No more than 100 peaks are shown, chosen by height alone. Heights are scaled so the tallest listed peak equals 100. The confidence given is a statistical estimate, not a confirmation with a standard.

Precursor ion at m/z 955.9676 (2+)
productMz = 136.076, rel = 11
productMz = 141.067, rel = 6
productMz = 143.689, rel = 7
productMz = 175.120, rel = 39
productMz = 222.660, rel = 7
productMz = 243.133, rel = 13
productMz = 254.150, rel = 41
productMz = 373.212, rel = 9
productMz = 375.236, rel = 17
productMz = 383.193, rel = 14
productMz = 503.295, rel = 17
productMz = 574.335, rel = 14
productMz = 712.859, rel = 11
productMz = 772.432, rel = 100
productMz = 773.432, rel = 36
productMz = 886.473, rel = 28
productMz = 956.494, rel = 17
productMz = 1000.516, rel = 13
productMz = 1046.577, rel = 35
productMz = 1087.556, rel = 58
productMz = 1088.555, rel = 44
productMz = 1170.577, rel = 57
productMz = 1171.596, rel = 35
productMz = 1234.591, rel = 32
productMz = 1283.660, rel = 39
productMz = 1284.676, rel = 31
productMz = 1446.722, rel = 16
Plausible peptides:
1. GTLEYLM[Oxidation]SNNPTAQSLR, 99%
Modified residues: oxidation on M7; Calculated monoisotopic mass: 1909.9204 Da; Share of listed intensity explained: 65%; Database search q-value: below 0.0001; Protein match: Cytosolic carboxypeptidase 1 (AGTPBP1, Q9UPW5); Location: 932-948; Taxon: Homo sapiens; Residues the ladder does not order: G1-L6, P11-T12, S15-L16
Ions assigned: y1 (175.120) | y3 (375.236) | y4 (503.295) | y5 (574.335) | y7 (772.432) | y8 (886.473) | y9 (1000.516) | y10 (1087.556) | y11 (1234.591) | b2-H2O (141.067) | b3-H2O (254.150) | b4-H2O (383.193) | internal LE (243.133) | Imm-Y (136.076) | y7+i (773.432) | y10+i (1088.555)

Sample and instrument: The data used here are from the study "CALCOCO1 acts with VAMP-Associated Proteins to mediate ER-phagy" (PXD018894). organism=Homo sapiens. Sample details: strain: Flp-In T-REx HEK293; material: cell lysate; genotype: stable expression of EGFP-CALCOCO1; treatment: bait: EGFP-CALCOCO1; extract: GFP immunoprecipitate. The protein sample was treated with trypsin for digestion. The mass spectrometer used was Q Exactive, with HCD as the fragmentation method.